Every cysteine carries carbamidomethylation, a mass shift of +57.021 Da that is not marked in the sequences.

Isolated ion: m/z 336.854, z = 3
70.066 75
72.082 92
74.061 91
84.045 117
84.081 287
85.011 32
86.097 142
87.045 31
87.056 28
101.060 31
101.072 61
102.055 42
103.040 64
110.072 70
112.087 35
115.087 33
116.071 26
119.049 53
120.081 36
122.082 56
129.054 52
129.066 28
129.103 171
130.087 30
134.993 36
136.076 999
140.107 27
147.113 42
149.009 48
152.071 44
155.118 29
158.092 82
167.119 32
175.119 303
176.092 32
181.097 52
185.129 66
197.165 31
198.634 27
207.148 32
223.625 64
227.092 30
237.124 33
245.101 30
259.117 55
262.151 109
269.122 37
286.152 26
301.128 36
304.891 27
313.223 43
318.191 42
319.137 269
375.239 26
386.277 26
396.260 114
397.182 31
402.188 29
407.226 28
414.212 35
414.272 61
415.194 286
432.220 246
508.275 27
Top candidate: KIATYQER
Probability correct: 0.95
Chemical formula: C44H73N13O14
Intensity explained: 59%
Bond coverage: 4 of 7
Observed mass: 1007.540 Da
Assignments: y1 at 175.119, y3 at 432.220, b3 at 313.223, b4 at 414.272, y1-NH3 at 158.092, y2-H2O at 286.152, y3-H2O at 414.212, y3-NH3 at 415.194, b4-H2O at 396.260, b4-H2O++ at 198.634, a4 at 386.277, IA internal at 185.129, immonium T at 74.061, immonium E-H2O at 84.045, immonium K-NH3 at 84.081, immonium L/I at 86.097, immonium Q at 101.072, immonium E at 102.055, immonium R-NH3 at 112.087, immonium Y at 136.076

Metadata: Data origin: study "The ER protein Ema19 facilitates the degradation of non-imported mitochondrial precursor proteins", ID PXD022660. The study's record names Chlamydomonas reinhardtii and Saccharomyces cerevisiae. Sample details: material: cell lysate; medium: full medium with 2% glucose; extract: GFP-Trap co-immunoprecipitation, on-bead tryptic digest. The digest was prepared with trypsin. Acquisition instrument: Q Exactive HF. The peak lists were processed by MaxQuant, which moves fragments of known charge to their 1+ m/z.